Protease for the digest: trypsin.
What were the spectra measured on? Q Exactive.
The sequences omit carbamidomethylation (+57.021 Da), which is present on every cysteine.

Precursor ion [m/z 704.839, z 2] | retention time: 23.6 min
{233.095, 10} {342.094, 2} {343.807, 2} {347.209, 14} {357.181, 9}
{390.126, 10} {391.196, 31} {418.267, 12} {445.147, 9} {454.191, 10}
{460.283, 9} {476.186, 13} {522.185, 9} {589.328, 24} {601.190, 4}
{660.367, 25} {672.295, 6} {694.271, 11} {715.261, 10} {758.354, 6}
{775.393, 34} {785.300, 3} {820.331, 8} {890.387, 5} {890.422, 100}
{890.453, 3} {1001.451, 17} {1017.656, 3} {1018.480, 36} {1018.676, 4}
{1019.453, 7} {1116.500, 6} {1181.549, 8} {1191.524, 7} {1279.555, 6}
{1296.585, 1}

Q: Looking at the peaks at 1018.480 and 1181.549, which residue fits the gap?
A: With a residue mass of 163.063, tyrosine (Y) matches the gap of 163.069.

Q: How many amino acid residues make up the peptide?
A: It has 12 residues.

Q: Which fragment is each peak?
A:
y3 347.21
b3 391.20
y4 460.28
internal-YQDD 522.19
y5 589.33
y6 660.37
y7-NH3 758.35
y7 775.39
y8 890.42
y9-NH3 1001.45
y9 1018.48
b10-NH3 1116.50
y10 1181.55

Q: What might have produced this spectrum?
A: INYQDDAELATR
Assignment confidence: almost certain, 99%

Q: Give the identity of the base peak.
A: The peak at m/z 890.422 is y8: the last 8 residues (DDAELATR), charge 1+.

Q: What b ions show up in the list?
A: b3.

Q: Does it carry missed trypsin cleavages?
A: Missed cleavages: none.

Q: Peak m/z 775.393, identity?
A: The peak at m/z 775.393 belongs to y7, i.e. the last 7 residues (DAELATR), charge 1+.